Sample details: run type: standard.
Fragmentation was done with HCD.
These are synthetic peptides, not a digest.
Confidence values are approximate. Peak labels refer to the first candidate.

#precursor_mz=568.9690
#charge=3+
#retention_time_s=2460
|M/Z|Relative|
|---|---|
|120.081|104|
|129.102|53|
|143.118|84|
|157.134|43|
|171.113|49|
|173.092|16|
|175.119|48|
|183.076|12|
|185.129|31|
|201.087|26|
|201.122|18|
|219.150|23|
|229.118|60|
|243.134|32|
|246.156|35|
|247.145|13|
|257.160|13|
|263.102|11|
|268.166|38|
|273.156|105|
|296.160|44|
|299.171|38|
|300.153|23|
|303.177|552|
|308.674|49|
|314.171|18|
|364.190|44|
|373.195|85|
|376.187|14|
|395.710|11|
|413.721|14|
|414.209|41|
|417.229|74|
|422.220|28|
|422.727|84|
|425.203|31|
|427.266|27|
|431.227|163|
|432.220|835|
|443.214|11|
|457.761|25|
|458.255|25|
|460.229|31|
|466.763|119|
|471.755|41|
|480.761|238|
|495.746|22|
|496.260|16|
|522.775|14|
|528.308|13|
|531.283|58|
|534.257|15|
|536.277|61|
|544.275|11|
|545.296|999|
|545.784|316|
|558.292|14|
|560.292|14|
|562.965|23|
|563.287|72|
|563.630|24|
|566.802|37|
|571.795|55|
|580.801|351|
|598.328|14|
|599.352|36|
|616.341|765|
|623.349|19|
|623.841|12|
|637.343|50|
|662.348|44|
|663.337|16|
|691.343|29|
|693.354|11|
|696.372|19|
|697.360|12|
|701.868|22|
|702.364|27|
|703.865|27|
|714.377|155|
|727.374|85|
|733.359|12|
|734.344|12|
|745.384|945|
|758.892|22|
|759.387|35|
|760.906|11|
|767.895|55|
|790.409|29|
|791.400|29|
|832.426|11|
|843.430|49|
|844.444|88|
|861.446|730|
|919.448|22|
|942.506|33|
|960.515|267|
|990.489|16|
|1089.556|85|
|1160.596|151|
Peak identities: 120.081 Imm-F | 143.118 a2 | 157.134 int AI-CO | 171.113 b2 | 173.092 int TA | 175.119 y1 | 183.076 int EA-H2O | 185.129 int AI | 201.087 int EA | 201.122 int VE-CO | 219.150 int FV-CO | 229.118 int VE | 243.134 int IE | 246.156 y2 | 247.145 int FV | 257.160 int QK | 263.102 int DF | 273.156 y5^2 | 296.160 int EAI-H2O | 299.171 b3 | 300.153 int VEA | 303.177 y3 | 308.674 y6^2 | 314.171 int EAI | 364.190 y7-H2O^2 | 373.195 y7^2 | 376.187 int FVE | 413.721 y8-H2O^2 | 414.209 y4-H2O | 422.220 b8-H2O^2 | 422.727 y8^2 | 427.266 b4 | 431.227 b8^2 | 432.220 y4 | 443.214 int EAIE | 471.755 b9-H2O^2 | 480.761 b9^2 | 496.260 y9^2 | 528.308 b5 | 536.277 b10-H2O^2 | 562.965 precursor-H2O^3 | 563.287 precursor-NH3^3 | 571.795 b11-H2O^2 | 580.801 b11^2 | 598.328 y6-H2O | 599.352 b6 | 616.341 y6 | 637.343 b12^2 | 693.354 b13-NH3^2 | 696.372 b7-H2O | 701.868 b13^2 | 702.364 b13^2 iso1 | 703.865 y13^2 | 714.377 b7 | 727.374 y7-H2O | 745.384 y7 | 758.892 y14-H2O^2 | 759.387 y14-NH3^2 | 767.895 y14^2 | 843.430 b8-H2O | 844.444 y8 | 861.446 b8 | 942.506 b9-H2O | 960.515 b9 | 1089.556 b10 | 1160.596 b11
Best candidate: GLQKTADFVEAIEGAR (99%)
PTMs: none
Elemental formula: C74H121N21O25
Calculated monoisotopic mass: 1703.8842 Da
Matched intensity: 77%
Bond coverage: 14 of 15
Observed mass: 1703.885 Da
Order taken from the database: G1-L2